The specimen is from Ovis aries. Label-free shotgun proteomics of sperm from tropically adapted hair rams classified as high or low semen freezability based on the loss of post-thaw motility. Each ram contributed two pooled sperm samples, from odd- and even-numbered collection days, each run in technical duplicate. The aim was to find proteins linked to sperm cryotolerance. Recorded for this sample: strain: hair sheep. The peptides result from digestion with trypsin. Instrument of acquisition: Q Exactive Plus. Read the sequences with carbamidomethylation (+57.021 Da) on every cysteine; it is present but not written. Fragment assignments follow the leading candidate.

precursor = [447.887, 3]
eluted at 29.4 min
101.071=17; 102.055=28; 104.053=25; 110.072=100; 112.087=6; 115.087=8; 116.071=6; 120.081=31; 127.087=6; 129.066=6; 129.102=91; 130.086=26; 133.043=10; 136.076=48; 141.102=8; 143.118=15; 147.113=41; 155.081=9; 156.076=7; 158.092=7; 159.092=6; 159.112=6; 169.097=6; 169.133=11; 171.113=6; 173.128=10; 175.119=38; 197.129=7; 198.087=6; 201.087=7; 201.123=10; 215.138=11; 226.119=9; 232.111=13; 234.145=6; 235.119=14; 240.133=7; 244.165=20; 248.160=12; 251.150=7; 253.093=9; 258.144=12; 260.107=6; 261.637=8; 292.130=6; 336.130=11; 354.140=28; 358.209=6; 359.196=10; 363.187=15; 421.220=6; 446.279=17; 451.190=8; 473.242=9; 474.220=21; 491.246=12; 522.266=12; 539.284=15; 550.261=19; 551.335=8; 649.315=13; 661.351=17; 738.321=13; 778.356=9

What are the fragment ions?
101.071 → imm(Q)
102.055 → imm(E)
104.053 → imm(M)
110.072 → imm(H)
129.102 → y1-H2O
130.086 → y1-NH3
147.113 → y1
258.144 → y2-H2O
336.130 → b3-H2O
354.140 → b3
363.187 → y3
451.190 → b4
474.220 → y4-NH3
491.246 → y4
522.266 → a5
550.261 → b5
661.351 → y6
738.321 → b7

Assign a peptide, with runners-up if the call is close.
TDHPVMGIQSEK (99%)

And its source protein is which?
Enkurin, TRPC channel interacting protein (ENKUR, A0AC11CMS7), residues 95 to 106 (other genes whose proteins hold it: 1).

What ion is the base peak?
m/z: 110.072 | Ion: imm(H) | Description: the immonium ion of histidine

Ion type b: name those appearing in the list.
b3, b4, b5 and b7.